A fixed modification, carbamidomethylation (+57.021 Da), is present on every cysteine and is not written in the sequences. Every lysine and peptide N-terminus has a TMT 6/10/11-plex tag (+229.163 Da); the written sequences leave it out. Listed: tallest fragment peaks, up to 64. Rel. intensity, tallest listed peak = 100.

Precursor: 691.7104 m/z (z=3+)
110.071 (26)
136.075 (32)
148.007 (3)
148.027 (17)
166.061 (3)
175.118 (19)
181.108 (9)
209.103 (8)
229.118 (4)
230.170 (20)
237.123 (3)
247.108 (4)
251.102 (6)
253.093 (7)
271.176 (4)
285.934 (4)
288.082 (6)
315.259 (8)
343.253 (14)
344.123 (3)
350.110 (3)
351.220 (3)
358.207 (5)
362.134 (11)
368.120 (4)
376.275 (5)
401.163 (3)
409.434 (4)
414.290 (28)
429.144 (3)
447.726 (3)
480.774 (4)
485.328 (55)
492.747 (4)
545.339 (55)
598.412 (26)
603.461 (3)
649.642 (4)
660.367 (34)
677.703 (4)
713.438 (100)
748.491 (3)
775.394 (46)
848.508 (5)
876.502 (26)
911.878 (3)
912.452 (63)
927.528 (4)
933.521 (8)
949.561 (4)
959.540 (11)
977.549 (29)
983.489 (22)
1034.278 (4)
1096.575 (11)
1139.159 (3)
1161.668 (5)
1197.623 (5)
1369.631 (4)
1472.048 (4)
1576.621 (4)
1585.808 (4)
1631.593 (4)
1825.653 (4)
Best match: IAAIDYTLAHDDGISLR
Conf.: 99%
Next best: none
Calculated mass: 2072.1105 Da; Matched intensity: 84%; Measured neutral mass: 2072.109 Da
Peak assignments:
- 110.07: Imm-H
- 136.08: Imm-Y
- 175.12: y(1)
- 181.11: internal AH-CO
- 209.10: internal AH
- 229.12: internal ID
- 230.17: cleaved tag
- 253.09: internal HD
- 271.18: y(2)-NH3
- 288.08: internal DDG
- 315.26: a(1)
- 343.25: b(1)
- 358.21: y(3)-NH3
- 368.12: internal HDD
- 401.16: internal DDGI
- 414.29: b(2)
- 447.73: y(8)-H2O 2+
- 485.33: b(3)
- 545.34: y(5)
- 598.41: b(4)
- 660.37: y(6)
- 713.44: b(5)
- 775.39: y(7)
- 848.51: a(6)
- 876.50: b(6)
- 912.45: y(8)
- 949.56: a(7)
- 959.54: b(7)-H2O
- 977.55: b(7)
- 983.49: y(9)
- 1096.58: y(10)
- 1161.67: b(9)
- 1197.62: y(11)
- 1585.81: b(13)

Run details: Digestion protease: trypsin. Measured on Orbitrap Fusion Lumos.